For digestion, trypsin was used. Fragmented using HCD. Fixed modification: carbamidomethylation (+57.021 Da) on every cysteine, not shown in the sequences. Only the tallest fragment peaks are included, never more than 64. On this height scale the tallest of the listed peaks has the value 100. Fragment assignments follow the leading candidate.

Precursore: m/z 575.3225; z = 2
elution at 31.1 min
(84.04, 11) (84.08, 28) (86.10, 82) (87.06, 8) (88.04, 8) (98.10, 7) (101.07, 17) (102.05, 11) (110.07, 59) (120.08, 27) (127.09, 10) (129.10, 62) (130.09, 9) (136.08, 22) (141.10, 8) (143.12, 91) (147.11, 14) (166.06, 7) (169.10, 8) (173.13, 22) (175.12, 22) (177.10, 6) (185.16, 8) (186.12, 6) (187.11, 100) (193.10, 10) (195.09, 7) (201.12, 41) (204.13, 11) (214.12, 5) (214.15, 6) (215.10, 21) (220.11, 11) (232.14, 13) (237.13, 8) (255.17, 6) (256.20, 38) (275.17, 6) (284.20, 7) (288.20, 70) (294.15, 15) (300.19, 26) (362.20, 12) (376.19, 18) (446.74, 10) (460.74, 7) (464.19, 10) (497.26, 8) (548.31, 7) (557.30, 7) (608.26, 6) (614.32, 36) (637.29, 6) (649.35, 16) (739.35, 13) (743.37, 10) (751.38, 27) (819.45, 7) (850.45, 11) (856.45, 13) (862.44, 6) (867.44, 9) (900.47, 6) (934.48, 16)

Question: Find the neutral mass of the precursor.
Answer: 1148.630 Da. Working: subtract the proton mass 1.00728 from the m/z, then multiply by 2.

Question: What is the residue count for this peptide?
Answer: 11 residues long.

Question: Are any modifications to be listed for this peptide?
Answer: No.

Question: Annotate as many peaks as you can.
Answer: 175.12 y1 | 288.20 y2 | 557.30 y5 | 614.32 y6 | 751.38 y7 | 376.19 y7^2 | 850.45 y8 | 201.12 b2 | 300.19 b3 | 862.44 b9 | 173.13 a2 | 294.15 internal-VHG | 86.10 immonium L/I | 88.04 immonium D | 110.07 immonium H

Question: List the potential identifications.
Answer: SLVVHGPGDIR, probability 0.90; or SLVVHGPGDLR, probability 0.10
I/L variants: identical fragment masses.

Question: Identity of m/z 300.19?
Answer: m/z 300.19 is b3: the first 3 residues (SLV), charge 1+.

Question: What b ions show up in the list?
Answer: b2, b3 and b9.

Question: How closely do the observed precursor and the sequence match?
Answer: Taking 575.3224 as the calculated m/z, the error equals +0.2 ppm.